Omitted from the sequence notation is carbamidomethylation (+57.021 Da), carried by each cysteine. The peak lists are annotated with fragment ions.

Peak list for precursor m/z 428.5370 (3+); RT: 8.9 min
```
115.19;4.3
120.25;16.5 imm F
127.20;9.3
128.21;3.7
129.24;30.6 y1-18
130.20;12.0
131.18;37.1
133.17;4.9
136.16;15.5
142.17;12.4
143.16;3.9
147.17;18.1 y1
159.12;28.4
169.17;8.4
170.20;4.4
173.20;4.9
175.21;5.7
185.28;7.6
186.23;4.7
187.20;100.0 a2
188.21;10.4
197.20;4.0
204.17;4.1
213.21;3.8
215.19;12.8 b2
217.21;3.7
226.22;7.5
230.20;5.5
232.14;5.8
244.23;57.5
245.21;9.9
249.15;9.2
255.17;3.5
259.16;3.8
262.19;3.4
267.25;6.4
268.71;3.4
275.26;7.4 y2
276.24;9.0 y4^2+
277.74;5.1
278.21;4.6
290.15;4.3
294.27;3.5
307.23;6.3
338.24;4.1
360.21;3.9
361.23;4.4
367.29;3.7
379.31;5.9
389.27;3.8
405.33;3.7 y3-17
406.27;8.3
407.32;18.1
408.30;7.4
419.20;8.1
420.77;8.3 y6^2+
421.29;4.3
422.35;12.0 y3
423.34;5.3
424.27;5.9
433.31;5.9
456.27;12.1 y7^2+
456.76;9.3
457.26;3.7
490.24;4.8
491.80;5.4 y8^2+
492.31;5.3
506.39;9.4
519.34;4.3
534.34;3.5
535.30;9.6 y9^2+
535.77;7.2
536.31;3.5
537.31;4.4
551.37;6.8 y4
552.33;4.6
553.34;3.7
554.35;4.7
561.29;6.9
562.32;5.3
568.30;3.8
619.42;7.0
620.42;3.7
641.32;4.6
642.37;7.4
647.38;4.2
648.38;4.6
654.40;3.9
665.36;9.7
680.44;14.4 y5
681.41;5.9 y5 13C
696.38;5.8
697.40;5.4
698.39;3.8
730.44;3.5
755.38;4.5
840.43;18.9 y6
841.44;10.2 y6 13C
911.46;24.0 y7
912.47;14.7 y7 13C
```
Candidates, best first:
  DVSAACEEFKK, high, 99%
Elemental formula: C54H86N14O20S
Calculated monoisotopic mass: 1282.5864 Da
Precursor error: +2.2 ppm
Cleavages seen: 9 of 10
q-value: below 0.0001
Source protein: Glutamyl-tRNA reductase (hemA, A9A333)
Location: 30-40
Species: Nitrosopumilus maritimus
Precursor neutral mass: 1282.589 Da
Residues whose order the peaks leave open: D1-V2

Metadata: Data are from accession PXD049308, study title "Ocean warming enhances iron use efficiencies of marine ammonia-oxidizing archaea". Organism: Nitrosopumilus maritimus SCM1. Sample details: strain: SCM1; material: whole cells; medium: trace metal clean medium with 1 mM ammonia. Protein cleavage by trypsin. What were the spectra measured on? Orbitrap Fusion. The fragment scans are low resolution (about ±0.5 m/z).